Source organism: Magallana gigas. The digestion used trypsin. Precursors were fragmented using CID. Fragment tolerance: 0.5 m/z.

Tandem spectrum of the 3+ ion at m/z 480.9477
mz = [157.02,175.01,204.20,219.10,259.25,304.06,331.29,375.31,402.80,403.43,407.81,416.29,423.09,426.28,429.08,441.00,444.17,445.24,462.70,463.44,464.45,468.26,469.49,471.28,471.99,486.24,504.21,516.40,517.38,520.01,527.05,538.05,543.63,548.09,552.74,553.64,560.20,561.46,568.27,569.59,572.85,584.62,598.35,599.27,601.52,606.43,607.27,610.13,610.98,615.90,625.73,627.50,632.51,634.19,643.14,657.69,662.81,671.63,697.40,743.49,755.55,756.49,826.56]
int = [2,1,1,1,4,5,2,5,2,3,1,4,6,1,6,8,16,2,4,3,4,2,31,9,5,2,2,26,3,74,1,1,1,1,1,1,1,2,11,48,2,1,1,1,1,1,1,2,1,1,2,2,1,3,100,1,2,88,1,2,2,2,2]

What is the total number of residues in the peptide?
The peptide has 13 residues.

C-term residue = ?
Arginine, symbol R.

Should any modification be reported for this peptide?
None.

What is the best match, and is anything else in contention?
VGFVTGPRPLLER
Match confidence: 99%

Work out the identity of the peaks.
y7++ = 441.00, y8++ = 469.49, y9++ = 520.01, y11++ = 643.14, y12++ = 671.63, b5+ = 504.21, y10++ or b11++ = 569.59